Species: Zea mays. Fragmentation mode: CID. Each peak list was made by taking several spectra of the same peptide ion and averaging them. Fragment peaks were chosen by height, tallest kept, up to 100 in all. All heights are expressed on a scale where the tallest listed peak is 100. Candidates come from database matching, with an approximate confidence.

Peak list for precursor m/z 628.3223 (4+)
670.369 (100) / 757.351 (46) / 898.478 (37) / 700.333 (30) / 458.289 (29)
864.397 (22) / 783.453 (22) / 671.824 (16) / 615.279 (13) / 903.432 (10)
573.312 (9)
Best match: PHVADFVHGPDGLGNVDLPDPTIK
Estimated confidence: fairly confident, 90%
Elemental formula: C113H172N30O35 | Monoisotopic mass: 2509.2601 Da | Share of listed intensity explained: 100% | Bonds covered: 10 of 23 | Order taken from the database: P1-H8, G9-G12, P21-K24
Labelled peaks:
458.29,y4
573.31,y5
615.28,b12++
670.37,y6
671.82,b13++
700.33,b14++
757.35,b15++
783.45,y7
864.40,b17++
898.48,y8
903.43,b8